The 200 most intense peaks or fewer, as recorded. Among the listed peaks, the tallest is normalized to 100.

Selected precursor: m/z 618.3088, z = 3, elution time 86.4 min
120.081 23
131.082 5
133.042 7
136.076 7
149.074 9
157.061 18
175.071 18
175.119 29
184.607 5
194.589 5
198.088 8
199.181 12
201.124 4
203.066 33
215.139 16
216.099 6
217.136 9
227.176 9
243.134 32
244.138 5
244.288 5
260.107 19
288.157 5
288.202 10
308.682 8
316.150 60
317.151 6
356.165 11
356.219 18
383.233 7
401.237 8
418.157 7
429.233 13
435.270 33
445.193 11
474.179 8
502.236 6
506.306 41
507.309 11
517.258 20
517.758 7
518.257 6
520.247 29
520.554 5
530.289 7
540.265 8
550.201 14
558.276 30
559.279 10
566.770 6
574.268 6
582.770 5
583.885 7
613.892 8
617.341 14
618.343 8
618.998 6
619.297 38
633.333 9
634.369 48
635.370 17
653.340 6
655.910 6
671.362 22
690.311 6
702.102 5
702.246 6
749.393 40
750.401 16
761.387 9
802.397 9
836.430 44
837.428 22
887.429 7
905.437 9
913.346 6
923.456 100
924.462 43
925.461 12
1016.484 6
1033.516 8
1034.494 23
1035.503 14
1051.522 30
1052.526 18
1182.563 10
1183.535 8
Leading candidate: SDLIELMQSSDQAFLR
Probability: 99%
Close rivals: -
Chemical formula: C79H129N21O28S | Share of listed intensity explained: 75% | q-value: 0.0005 | Protein match: Myosin IF (Myo1f, A0ABK0M395) | Species: Rattus norvegicus | Specificity: one end was not made by the enzyme
Peak identities: Imm-F 120.08, a2 175.07, y1 175.12, QS-H2O internal 198.09, LI-CO internal 199.18, b2 203.07, IE-CO internal 215.14, QS internal 216.10, LI internal 227.18, IE internal 243.13, IE internal isotope 244.14, MQ internal 260.11, a3 288.16, y2 288.20, b3 316.15, b3 isotope 317.15, LIE internal 356.22, a4 401.24, QSSD internal 418.16, b4 429.23, y3 435.27, ELMQ internal 502.24, y4 506.31, y4 isotope 507.31, y9-H2O^2+ 517.26, y9-H2O^2+ isotope 517.76, y9-H2O^2+ 2nd isotope 518.26, b5-H2O 540.27, b5 558.28, b5 isotope 559.28, y10-H2O^2+ 582.77, y5 634.37, y5 isotope 635.37, b6-H2O 653.34, b6 671.36, y6 749.39, y6 isotope 750.40, b7 802.40, y7 836.43, y7 isotope 837.43, y8-H2O 905.44, y8 923.46, y8 isotope 924.46, y8 2nd isotope 925.46, y9-H2O 1033.52, y9-NH3 1034.49, y9-NH3 isotope 1035.50, y9 1051.52, y9 isotope 1052.53, y10 1182.56

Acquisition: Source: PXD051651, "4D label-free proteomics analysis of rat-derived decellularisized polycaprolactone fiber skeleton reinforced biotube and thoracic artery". Sample source (organism): Rattus norvegicus. Conditions of this sample: material: decellularized polycaprolactone fiber reinforced biotube. The digesting enzyme was trypsin. Precursors were fragmented using HCD; instrument: Orbitrap Fusion.